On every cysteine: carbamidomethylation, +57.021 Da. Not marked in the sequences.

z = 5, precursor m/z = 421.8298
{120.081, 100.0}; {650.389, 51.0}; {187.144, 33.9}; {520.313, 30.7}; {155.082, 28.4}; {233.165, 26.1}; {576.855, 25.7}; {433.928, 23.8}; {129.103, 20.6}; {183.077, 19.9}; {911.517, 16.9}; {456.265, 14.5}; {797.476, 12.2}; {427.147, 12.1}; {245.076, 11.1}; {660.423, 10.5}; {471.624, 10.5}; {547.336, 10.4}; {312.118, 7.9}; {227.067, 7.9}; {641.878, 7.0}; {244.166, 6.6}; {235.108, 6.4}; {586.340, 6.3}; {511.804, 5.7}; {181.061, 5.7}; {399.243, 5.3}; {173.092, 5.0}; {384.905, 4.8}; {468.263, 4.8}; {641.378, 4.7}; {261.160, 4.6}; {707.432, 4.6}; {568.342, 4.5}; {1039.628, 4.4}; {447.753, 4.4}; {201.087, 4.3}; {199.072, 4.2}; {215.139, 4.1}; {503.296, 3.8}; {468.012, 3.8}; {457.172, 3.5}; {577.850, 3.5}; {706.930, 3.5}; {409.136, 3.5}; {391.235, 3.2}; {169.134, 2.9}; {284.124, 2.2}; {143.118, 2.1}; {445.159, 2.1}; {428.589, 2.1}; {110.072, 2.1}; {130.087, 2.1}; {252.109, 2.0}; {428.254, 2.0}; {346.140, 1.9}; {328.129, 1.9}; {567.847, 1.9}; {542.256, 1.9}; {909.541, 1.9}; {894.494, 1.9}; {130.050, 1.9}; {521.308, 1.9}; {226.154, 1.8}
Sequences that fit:
#1 EAEDFTIFIKNHIRFPK [99%]
Monoisotopic mass: 2104.1106 Da | Error: +1.0 ppm | Protein: P2X purinoceptor 5 (P2RX5, Q93086) | Position in protein: 184-200 | Order not fixed by the main ion series: E1-A2, E3-D4, F5-T6, P16-K17
Identified fragments: imm(H) 110.072, imm(F) 120.081, y1-H2O 129.103, y1-NH3 130.087, a2 173.092, b2-H2O 183.077, int(TI-CO) 187.144, b2 201.087, int(TI) 215.139, y2-H2O 226.154, int(ED-H2O) 227.067, int(IF-CO) 233.165, y2 244.166, int(ED) 245.076, int(NH) 252.109, int(IF) 261.160, b3-H2O 312.118, y9(3+) 384.905, y3 391.235, y6(2+) 399.243, b4-H2O 427.147, y10(3+) 433.928, b4 445.159, y7-NH3(2+) 447.753, y7(2+) 456.265, y11(3+) 471.624, int(FIKN) 503.296, y8-NH3(2+) 511.804, y8(2+) 520.313, y4 547.336, y9-NH3(2+) 568.342, y9(2+) 576.855, y10-NH3(2+) 641.878, y10(2+) 650.389, y5 660.423, y11(2+) 706.930, y11(2+) iso1 707.432, y6 797.476, y7-NH3 894.494, y7 911.517

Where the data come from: The sample was prepared from Homo sapiens. The protease here was trypsin. The fragmentation method was HCD.